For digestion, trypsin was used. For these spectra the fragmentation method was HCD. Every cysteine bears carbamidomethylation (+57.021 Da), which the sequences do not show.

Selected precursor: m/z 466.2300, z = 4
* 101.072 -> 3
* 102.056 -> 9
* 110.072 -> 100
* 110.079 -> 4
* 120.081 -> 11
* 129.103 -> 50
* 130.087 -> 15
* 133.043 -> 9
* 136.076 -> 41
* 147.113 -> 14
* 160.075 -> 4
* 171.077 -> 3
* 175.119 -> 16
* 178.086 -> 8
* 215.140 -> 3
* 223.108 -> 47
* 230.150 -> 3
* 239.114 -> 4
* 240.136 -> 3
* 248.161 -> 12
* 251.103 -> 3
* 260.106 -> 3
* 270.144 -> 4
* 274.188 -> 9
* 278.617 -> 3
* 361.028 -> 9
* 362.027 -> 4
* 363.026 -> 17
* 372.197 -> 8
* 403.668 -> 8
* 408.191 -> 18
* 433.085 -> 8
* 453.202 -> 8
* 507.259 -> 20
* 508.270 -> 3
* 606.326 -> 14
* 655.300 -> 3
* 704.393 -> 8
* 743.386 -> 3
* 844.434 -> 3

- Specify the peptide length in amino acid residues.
  15 residues.

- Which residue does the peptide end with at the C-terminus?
  The residue is lysine (K).

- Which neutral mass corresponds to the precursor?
  The value is 1860.891 Da, the product of (m/z − 1.00728) and 4.

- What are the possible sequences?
  SYM(+15.99)HRDVITHVVCTK
Assignment confidence: 99%

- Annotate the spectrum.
  147.11 → y1
248.16 → y2
408.19 → y3
507.26 → y4
606.33 → y5
743.39 → y6
372.20 → y6^2+
844.43 → y7
251.10 → b2
403.67 → b6^2+
453.20 → b7^2+
129.10 → y1-H2O
130.09 → y1-NH3
230.15 → y2-H2O
223.11 → a2
215.14 → internal IT
239.11 → internal TH
260.11 → internal VC
110.07 → imm H
133.04 → imm C(cam)
136.08 → imm Y